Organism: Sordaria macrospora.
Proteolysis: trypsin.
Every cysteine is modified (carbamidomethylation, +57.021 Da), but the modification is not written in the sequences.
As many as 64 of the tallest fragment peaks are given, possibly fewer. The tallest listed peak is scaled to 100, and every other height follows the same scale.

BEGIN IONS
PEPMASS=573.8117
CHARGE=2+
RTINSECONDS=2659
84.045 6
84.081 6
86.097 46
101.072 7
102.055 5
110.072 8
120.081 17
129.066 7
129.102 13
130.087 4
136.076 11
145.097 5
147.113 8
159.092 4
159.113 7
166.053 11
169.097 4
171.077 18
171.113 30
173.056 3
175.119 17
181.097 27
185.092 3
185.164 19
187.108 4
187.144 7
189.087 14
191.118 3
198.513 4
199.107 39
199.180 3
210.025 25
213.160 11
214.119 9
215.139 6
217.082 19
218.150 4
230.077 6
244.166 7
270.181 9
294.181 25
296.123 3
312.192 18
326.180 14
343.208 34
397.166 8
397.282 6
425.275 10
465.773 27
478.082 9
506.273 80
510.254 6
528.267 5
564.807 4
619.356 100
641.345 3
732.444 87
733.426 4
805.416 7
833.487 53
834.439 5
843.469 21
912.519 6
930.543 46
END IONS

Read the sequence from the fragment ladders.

Taking the precursor at m/z 573.8117 with its charge of 2+, we get a neutral mass of 1145.609 Da.

Series: y; read from: C-terminus; start: water plus a proton (19.018):
y1 175.119: +156.101 = R
y3 343.208: +168.089 = a mass that would fit A + P
y4 506.273: +163.065 = Y
y5 619.356: +113.083 = L/I
y6 732.444: +113.088 = L/I
y7 833.487: +101.043 = T
y8 930.543: +97.056 = P
Gap between the last y ion and the whole peptide (MH+): 216.07 = a mass that would fit D + T, or E + S

b series, reading in from the N-terminus, initial value a proton (1.007):
b2 217.082: +216.075 = a mass that would fit D + T, or E + S
b(n) 528.267: +311.185 = an unread stretch
b(n) 641.345: +113.078 = L/I

What the steps support is {216.075}PTLLY{168.089}R; they leave the rest open. I and L are not distinguished.

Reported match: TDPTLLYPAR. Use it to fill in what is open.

The gap of 216.075 is TD, calculated 216.075.
The gap of 168.089 is PA, calculated 168.090.
Peptide mass: 1145.608 Da (calculated).

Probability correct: 99%
Peak labels:
- 175.119: y1 +R
- 343.208: y3 +PA
- 506.273: y4 +Y
- 619.356: y5 +L
- 732.444: y6 +L
- 833.487: y7 +T
- 930.543: y8 +P
- 465.773: y8^2
- 217.082: b2 +TD
- 528.267: b5 +PTL
- 641.345: b6 +L
- 326.180: y3-17
- 296.123: b3-18
- 510.254: b5-18
- 189.087: a2
- 564.807: parent-18^2
- 169.097: internal-PA
- 171.113: internal-PT-28
- 181.097: internal-PT-18
- 187.144: internal-TL-28
- 199.107: internal-PT
- 215.139: internal-TL
- 294.181: internal-PTL-18
- 312.192: internal-PTL
- 425.275: internal-PTLL
- 86.097: imm. L/I
- 136.076: imm. Y